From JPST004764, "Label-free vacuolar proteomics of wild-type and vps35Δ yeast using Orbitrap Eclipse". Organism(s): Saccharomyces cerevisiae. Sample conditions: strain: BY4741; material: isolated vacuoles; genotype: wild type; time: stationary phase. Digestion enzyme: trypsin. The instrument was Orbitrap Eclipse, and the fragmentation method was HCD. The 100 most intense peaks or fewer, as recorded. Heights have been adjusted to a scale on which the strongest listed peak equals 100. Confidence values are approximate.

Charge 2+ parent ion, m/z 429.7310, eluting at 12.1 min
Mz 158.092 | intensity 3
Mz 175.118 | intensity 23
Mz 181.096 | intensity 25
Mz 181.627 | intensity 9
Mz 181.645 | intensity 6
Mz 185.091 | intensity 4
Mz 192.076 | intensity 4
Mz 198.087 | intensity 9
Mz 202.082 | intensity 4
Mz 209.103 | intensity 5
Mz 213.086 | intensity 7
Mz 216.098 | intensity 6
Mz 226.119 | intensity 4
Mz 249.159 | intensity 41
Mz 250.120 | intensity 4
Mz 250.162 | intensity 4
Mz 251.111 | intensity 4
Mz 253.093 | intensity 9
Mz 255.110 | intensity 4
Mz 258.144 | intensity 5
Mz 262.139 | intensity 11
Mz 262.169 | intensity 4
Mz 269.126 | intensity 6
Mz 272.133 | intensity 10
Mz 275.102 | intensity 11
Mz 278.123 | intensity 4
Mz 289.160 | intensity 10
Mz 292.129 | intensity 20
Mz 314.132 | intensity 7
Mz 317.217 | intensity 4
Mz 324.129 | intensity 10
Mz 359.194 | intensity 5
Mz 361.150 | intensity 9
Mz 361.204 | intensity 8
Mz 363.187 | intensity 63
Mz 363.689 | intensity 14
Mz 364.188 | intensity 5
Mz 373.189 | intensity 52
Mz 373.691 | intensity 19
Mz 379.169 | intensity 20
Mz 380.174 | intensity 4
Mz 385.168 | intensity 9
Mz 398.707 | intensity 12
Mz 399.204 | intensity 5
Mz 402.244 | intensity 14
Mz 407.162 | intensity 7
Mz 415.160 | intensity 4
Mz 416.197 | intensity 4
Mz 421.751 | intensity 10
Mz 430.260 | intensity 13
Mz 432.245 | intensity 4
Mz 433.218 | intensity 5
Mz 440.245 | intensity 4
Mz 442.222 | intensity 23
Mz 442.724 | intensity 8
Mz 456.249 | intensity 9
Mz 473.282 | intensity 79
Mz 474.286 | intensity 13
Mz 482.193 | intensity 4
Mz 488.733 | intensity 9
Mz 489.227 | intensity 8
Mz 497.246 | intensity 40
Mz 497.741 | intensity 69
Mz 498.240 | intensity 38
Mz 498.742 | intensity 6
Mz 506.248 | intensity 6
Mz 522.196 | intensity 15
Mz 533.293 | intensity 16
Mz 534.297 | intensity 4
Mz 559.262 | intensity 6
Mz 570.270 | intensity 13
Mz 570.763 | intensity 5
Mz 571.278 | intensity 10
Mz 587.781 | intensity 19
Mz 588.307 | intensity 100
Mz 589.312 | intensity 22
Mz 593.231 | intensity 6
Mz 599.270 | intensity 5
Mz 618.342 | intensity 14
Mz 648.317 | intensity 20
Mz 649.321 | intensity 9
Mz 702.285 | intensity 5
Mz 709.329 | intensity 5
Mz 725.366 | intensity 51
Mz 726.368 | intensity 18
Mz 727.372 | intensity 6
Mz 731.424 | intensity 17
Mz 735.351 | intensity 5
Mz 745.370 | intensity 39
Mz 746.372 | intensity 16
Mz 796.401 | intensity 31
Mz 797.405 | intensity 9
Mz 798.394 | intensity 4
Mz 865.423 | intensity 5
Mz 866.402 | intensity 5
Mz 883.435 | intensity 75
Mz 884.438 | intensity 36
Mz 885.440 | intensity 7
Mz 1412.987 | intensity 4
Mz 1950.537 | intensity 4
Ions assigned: 262.139 (y2 +DK) | 361.204 (y3 +V) | 432.245 (y4 +A) | 533.293 (y5 +T) | 648.317 (y6 +D) | 745.370 (y7 +P) | 373.189 (y7(2+)) | 258.144 (y5-H2O(2+)) | 373.691 (y7(2+)+i) | 534.297 (y5+i) | 649.321 (y6+i) | 746.372 (y7+i)
Top candidate: IPDTAVDK [0.90]
Formula: C37H63N9O14; Calculated monoisotopic mass: 857.4494 Da; Precursor error: -2.3 ppm; Bonds covered: 6 of 7; Organism: Saccharomyces cerevisiae; Neutral mass: 857.447 Da
Looks chimeric with: IYQSAHDAINR, 3+, precursor 429.88. Ions: 175.118 (y1) | 289.160 (y2) | 402.244 (y3) | 473.282 (y4) | 588.307 (y5) | 725.366 (y6) | 796.401 (y7) | 883.435 (y8)